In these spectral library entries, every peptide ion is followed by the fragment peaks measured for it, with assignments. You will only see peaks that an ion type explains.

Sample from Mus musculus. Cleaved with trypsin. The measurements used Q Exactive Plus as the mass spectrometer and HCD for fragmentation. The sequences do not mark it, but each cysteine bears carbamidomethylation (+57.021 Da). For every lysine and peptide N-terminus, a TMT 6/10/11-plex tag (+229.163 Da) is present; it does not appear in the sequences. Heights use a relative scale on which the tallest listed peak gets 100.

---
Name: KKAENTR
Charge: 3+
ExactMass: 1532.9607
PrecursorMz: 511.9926
peak_list:
  112.0869: 18  # immonium R-NH3
  158.0919: 5  # y1-NH3+
  175.1184: 84  # y1+
  230.1695: 87  # whole tag
  276.1657: 12  # y2+
  373.1817: 12  # y3-NH3+
  390.2084: 30  # y3+
  505.9907: 17  # precursor-H2O+++
  506.3168: 100  # precursor-NH3+++
  572.8843: 16  # b4++
  590.2881: 10  # y5+
  629.9047: 19  # b5++
Reliability: 95%

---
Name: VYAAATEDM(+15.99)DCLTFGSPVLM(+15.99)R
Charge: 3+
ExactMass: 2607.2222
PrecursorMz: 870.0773
peak_list:
  102.0550: 9  # immonium E
  120.0805: 26  # immonium F
  133.0426: 24  # immonium C(cam)
  136.0752: 10  # immonium Y
  169.1328: 15  # int PV-CO
  175.1182: 48  # y1+
  197.1276: 21  # int PV
  215.1380: 10  # int LT
  221.1275: 22  # int TF-CO
  230.1692: 63  # whole tag
  249.1221: 8  # int TF
  258.1548: 15  # y2-CH4SO+
  263.0684: 38  # int DM(+15.99)
  276.0637: 12  # int DC
  301.2424: 19  # a1+
  322.1529: 11  # y2+
  329.2369: 49  # b1+
  346.1226: 17  # int TED
  371.2386: 16  # y3-CH4SO+
  378.0945: 23  # int DM(+15.99)D
  435.2368: 12  # y3+
  464.3050: 8  # a2+
  492.2996: 39  # b2+
  563.3367: 70  # b3+
  567.3589: 57  # y5-CH4SO+
  631.3573: 27  # y5+
  634.3732: 100  # b4+
  654.3907: 20  # y6-CH4SO+
  705.4099: 100  # b5+
  711.4113: 83  # y7-CH4SO+
  718.3878: 11  # y6+
  775.4091: 35  # y7+
  788.4478: 14  # b6-H2O+
  806.4569: 50  # b6+
  858.4786: 55  # y8-CH4SO+
  917.4891: 13  # b7-H2O+
  922.4771: 22  # y8+
  935.4990: 37  # b7+
  959.5251: 67  # y9-CH4SO+
  1023.5236: 20  # y9+
  1050.5250: 35  # b8+
  1072.6107: 17  # y10-CH4SO+
  1248.5892: 9  # b10-CH4SO+
  1312.5897: 10  # b10+
Reliability: 99%

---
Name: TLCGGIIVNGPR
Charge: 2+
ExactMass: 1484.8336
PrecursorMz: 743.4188
peak_list:
  112.0870: 5  # immonium R-NH3
  158.0917: 14  # y1-NH3+
  175.1184: 31  # y1+
  230.1694: 100  # whole tag
  255.1439: 23  # y2-NH3+
  272.1708: 9  # y2+
  275.0799: 8  # int CGG
  303.2221: 22  # a1+
  312.1652: 18  # y3-NH3+
  329.1918: 16  # y3+
  331.2166: 50  # b1+
  388.1626: 9  # int LCGG
  416.3051: 10  # a2+
  426.2083: 19  # y4-NH3+
  443.2360: 7  # y4+
  444.3001: 25  # b2+
  542.3018: 6  # y5+
  576.3352: 6  # a3+
  604.3315: 13  # b3+
  661.3512: 8  # b4+
  718.3716: 33  # b5+
  734.4164: 13  # precursor-H2O++
  734.9147: 14  # precursor-NH3++
  803.4596: 17  # a6+
  831.4561: 45  # b6+
  882.5131: 14  # y9+
  944.5384: 28  # b7+
  1042.5413: 26  # y10+
  1155.6232: 21  # y11+
  1157.6447: 8  # b9+
Reliability: 99%

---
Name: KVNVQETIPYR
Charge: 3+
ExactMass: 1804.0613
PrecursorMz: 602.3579
peak_list:
  101.0710: 7  # immonium Q
  112.0868: 10  # immonium R-NH3
  136.0750: 12  # immonium Y
  158.0916: 13  # y1-NH3+
  175.1181: 100  # y1+
  230.1690: 95  # whole tag
  233.1272: 30  # int PY-CO
  261.1219: 16  # int PY
  294.2162: 23  # b1++
  321.1540: 15  # y2-NH3+
  343.7499: 23  # b2++
  400.7713: 78  # b3++
  418.2061: 48  # y3-NH3+
  435.2328: 42  # y3+
  450.3053: 26  # b4++
  514.3340: 43  # b5++
  548.3165: 9  # y4+
  570.3455: 6  # b6-NH3++
  578.8552: 51  # b6++
  587.4242: 8  # b1+
  596.3533: 7  # precursor-H2O+++
  596.6816: 26  # precursor-NH3+++
  620.3733: 34  # b7-H2O++
  629.3786: 67  # b7++
  649.3633: 27  # y5+
  676.9147: 9  # b8-H2O++
  685.9201: 14  # b8++
  778.4044: 18  # y6+
  800.5363: 9  # b3+
  889.4367: 6  # y7-NH3+
  906.4615: 22  # y7+
  1005.5320: 8  # y8+
  1119.5732: 11  # y9+
  1218.6393: 11  # y10+
Reliability: 99%